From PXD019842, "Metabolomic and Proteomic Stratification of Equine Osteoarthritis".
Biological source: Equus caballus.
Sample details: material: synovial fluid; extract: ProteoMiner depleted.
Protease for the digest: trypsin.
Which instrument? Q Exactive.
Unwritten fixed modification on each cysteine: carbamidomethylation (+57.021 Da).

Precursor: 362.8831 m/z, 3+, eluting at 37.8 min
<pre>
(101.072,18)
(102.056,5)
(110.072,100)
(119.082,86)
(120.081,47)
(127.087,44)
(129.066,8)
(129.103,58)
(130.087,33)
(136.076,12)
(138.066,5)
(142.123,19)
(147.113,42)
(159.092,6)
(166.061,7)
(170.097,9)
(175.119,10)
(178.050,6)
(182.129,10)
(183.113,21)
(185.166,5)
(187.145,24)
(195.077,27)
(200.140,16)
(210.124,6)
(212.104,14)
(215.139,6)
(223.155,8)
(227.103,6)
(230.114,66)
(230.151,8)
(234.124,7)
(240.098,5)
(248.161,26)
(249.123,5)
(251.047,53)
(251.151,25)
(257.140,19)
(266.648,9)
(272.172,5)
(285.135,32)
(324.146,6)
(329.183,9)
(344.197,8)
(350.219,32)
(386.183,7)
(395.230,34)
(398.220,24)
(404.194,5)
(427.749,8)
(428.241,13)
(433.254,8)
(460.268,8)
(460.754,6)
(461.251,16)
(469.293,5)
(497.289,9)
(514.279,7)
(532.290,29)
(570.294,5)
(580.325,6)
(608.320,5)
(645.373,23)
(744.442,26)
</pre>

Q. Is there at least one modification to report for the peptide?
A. Nope.

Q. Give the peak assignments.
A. {"147.113": "y(1)", "248.161": "y(2)", "395.230": "y(3)", "532.290": "y(4)", "266.648": "y(4) 2+", "645.373": "y(5)", "744.442": "y(6)", "215.139": "b(2)", "129.103": "y(1)-H2O", "130.087": "y(1)-NH3", "230.151": "y(2)-H2O", "514.279": "y(4)-H2O", "427.749": "y(7)-H2O 2+", "428.241": "y(7)-NH3 2+", "187.145": "a(2)", "329.183": "internal TQV", "350.219": "internal VLH", "386.183": "internal HFT", "398.220": "internal LHF", "497.289": "internal VLHF", "101.072": "immonium Q", "110.072": "immonium H", "120.081": "immonium F"}

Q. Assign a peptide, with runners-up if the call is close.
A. ITQVLHFTK (firm)